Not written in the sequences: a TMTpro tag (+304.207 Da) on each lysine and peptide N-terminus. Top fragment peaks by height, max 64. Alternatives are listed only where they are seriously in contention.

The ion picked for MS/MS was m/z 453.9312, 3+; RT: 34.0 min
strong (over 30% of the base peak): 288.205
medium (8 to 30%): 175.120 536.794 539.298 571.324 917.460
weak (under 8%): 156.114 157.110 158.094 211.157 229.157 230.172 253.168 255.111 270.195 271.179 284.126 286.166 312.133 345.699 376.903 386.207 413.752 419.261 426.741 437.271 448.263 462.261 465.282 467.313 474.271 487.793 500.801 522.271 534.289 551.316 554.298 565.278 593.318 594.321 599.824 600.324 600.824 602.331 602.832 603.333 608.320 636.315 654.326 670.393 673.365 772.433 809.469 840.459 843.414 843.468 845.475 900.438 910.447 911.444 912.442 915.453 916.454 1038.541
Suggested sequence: GGDRVPADLR (moderate); alternatively GGDRVPADIR (very weak)
Peak labels (first sequence): 157.11 y1-H2O, 158.09 y1-NH3, 175.12 y1, 270.20 y2-H2O, 271.18 y2-NH3, 284.13 internal-PAD, 286.17 y5++, 288.21 y2, 345.70 b4++, 386.21 y3-NH3, 413.75 y7++, 419.26 b2, 462.26 y8-H2O++, 474.27 y4, 534.29 b3, 536.79 b8++, 554.30 y5-NH3, 571.32 y5, 670.39 y6, 673.37 b4-NH3, 772.43 b5-NH3, 809.47 y7-NH3

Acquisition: The sample under study is from Mus musculus. Sample conditions: run type: fraction series; material: cerebellum; fraction: 42. Peptides were produced with trypsin as the protease. Instrument and fragmentation method: Orbitrap Exploris 480, HCD.